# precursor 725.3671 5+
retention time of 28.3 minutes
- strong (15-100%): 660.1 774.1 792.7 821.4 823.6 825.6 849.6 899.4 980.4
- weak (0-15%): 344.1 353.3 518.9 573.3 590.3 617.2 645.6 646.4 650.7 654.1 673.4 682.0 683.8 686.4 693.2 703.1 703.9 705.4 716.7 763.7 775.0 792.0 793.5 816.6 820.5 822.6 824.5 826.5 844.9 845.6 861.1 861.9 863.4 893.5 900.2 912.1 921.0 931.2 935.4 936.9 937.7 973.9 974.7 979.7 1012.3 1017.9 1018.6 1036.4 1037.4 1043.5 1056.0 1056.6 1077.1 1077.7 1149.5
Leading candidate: TKLDDIELDDNAKPANSHVALNVITDDDGTERK, high
Precursor mass error: +6.4 ppm | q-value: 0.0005 | Neutral mass: 3621.799 Da | Order not fixed by the main ion series: T1-I6, D10-S17, A20-N22, G29-K33
Explained peaks: b22 3+ = 792.7, y14 2+ = 774.1, b23 3+ = 825.6, y25 3+ = 899.4, y15 2+ = 823.6, b18 3+ = 660.1, y26 3+ = 936.9, y6 = 705.4, b27 3+ or y27-H2O 3+ = 973.9, b19 3+ = 693.2, y9 = 1036.4, y7 or b15 2+ = 820.5, y8 = 935.4, y5 = 590.3, y9 M+1 = 1037.4, y9-H2O = 1018.6, b9 = 1043.5, b6 = 686.4, y10 = 1149.5, b17 2+ = 921.0

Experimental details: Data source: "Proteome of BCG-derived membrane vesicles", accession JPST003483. Species of origin: Mycobacterium tuberculosis variant bovis BCG. The proteomes of membrane vesicles (extracellular vesicles) from Mycobacterium bovis BCG were compared between two culture conditions: static culture in Sauton's medium, used for vaccine production, and planktonic culture in Mueller-Hinton II broth. Two samples came from each condition. Experimental condition: strain: BCG; material: membrane vesicles; extract: SDS-PAGE in-gel tryptic digest. The proteins had been digested by trypsin. MS/MS acquired on LTQ Orbitrap Velos Pro. MS2 resolution: low (0.5 m/z tolerance).